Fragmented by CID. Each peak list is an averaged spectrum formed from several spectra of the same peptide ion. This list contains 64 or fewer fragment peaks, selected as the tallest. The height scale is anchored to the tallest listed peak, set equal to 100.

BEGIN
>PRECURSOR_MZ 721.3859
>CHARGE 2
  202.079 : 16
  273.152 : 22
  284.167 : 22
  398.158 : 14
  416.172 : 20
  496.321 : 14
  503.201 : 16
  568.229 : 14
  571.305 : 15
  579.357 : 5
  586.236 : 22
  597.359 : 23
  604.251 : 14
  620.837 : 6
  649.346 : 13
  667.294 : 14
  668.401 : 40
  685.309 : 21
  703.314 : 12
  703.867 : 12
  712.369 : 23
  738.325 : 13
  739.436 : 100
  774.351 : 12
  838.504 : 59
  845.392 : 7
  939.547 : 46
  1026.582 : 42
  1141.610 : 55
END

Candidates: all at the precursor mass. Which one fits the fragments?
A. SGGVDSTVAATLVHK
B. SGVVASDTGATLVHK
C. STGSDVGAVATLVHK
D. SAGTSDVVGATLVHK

Answer: A

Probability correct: 99%
Matched peaks: 202.079 -> b3, 284.167 -> y2, 398.158 -> b5-H2O, 416.172 -> b5, 496.321 -> y4, 503.201 -> b6, 571.305 -> y11²⁺, 579.357 -> y5-H2O, 586.236 -> b7-H2O, 597.359 -> y5, 604.251 -> b7, 620.837 -> y12²⁺, 649.346 -> y13²⁺, 668.401 -> y6, 685.309 -> b8-H2O, 703.314 -> b8, 712.369 -> precursor-H2O²⁺, 739.436 -> y7, 774.351 -> b9, 838.504 -> y8, 845.392 -> b10, 939.547 -> y9, 1026.582 -> y10, 1141.610 -> y11